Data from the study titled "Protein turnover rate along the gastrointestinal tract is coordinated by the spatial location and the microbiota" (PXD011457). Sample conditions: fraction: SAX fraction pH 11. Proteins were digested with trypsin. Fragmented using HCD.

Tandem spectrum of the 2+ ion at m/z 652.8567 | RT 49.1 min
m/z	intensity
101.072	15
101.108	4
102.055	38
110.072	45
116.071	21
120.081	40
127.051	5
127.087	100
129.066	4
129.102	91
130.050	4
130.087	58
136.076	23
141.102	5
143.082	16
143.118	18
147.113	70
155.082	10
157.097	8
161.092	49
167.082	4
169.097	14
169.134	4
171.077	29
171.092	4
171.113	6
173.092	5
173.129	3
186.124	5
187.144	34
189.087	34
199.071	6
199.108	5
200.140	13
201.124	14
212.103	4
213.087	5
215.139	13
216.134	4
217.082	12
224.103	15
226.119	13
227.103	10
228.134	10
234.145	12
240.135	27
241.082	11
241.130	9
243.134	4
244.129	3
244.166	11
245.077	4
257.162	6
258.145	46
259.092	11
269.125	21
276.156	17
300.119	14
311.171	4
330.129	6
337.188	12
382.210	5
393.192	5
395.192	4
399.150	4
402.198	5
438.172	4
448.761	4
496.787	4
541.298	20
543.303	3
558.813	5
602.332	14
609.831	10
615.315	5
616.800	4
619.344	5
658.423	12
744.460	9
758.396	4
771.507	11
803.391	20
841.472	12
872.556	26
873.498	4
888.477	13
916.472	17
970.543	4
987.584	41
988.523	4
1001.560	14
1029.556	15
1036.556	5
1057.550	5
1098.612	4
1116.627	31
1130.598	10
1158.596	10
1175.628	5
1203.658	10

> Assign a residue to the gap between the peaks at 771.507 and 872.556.
A residue mass of 101.048, that of threonine (T), matches the observed gap of 101.049.

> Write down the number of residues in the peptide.
11 residues in total.

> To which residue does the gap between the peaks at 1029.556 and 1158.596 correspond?
Observed 129.040, residue mass 129.043, matched to glutamate (E).

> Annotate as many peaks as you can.
101.108 immonium K, 102.055 immonium E, 129.102 y(1)-H2O+, 130.087 y(1)-NH3+, 147.113 y(1)+, 161.092 a(2)+, 171.077 b(2)-H2O+, 189.087 b(2)+, 258.145 y(2)-H2O+, 276.156 y(2)+, 300.119 b(3)-H2O+, 393.192 b(7)-H2O++, 402.198 b(7)++, 558.813 y(9)++, 602.332 y(10)++, 658.423 y(5)+, 771.507 y(6)+, 803.391 b(7)+, 872.556 y(7)+, 888.477 a(8)+, 916.472 b(8)+, 987.584 y(8)+, 1001.560 a(9)+, 1029.556 b(9)+, 1098.612 y(9)-H2O+, 1116.627 y(9)+, 1130.598 a(10)+, 1158.596 b(10)+, 1203.658 y(10)+

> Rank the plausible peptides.
TSEDTIRLIEK (confidence 99%)

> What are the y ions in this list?
y1, y2, y5, y6, y7, y8, y9 and y10.

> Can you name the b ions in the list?
b2, b7, b8, b9 and b10.